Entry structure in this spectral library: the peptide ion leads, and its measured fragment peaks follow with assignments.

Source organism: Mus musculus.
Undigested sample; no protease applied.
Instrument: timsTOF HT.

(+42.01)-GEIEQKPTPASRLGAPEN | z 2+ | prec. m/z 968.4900
102.364 9
131.358 9
185.289 9
204.083 24
217.270 10
229.083 22 b2
231.751 12
260.617 9
273.566 9
296.158 15 PTP internal
342.171 22 b3
359.155 19 y3
368.740 9
424.307 9
430.190 31 y4
454.202 20
471.206 53 b4
471.214 16
474.223 17
505.503 13
643.253 20
669.873 17
711.713 11
733.895 12
770.239 12
781.413 21
789.407 15 y15-NH3²⁺
789.424 15 b15²⁺
798.040 20
817.090 10
824.406 14 b7
843.439 9 y8
843.448 12
853.429 12
854.936 32
893.664 11
902.972 20
902.981 17
903.446 28
911.461 31
959.483 10 p-H2O²⁺
959.495 20
959.972 100 p-NH3²⁺
960.001 43
960.947 28
964.355 15
970.466 13
970.774 15
970.918 13
971.192 9
971.211 12
986.435 12
993.416 10
1011.519 11 y10
1014.535 10
1042.049 10
1045.243 12
1068.498 20
1178.548 14
1209.601 25 y12
1210.617 27
1211.651 18
1514.646 12
1666.135 11
Estimated confidence: secure